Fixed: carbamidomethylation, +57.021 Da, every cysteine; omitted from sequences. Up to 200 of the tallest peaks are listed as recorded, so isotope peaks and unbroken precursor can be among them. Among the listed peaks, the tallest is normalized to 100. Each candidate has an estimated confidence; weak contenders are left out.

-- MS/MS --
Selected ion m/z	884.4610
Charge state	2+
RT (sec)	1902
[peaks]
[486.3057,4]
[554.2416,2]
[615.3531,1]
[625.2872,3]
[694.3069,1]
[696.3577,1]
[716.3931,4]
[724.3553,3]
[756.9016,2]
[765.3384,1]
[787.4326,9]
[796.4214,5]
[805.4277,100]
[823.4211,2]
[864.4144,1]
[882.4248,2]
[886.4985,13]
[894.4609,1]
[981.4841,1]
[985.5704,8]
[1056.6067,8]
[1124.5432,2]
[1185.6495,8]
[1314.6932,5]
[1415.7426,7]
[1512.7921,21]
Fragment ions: y4 at 486.3057, y5 +E at 615.3531, y6 +T at 716.3931, y7 +A at 787.4326, y8 +V at 886.4985, y9 +V at 985.5704, y10 +A at 1056.6067, y11 +E at 1185.6495, y12 +E at 1314.6932, y13 +T at 1415.7426, y14 +P at 1512.7921, y14^2+ at 756.9016, y15^2+ +P at 805.4277, b9 at 882.4248, b10 +V at 981.4841, y15-H2O^2+ at 796.4214, b7-H2O at 694.3069, b8-H2O at 765.3384, b9-H2O at 864.4144, internal-PPTEEA at 625.2872
Match: ASPPTEEAVVATEPLTR - very strong
PTMs: none
Chemical formula: C76H126N20O28
Error: +1.4 ppm
Order taken from the database: A1-S2, P14-R17

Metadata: In terms of species, the sample is from Arabidopsis thaliana. The sample: strain: Col-0; time: 2.5 weeks growth; medium: soil, 16 hour photoperiod. Proteins were proteolysed with trypsin. The mass spectrometer was Q Exactive.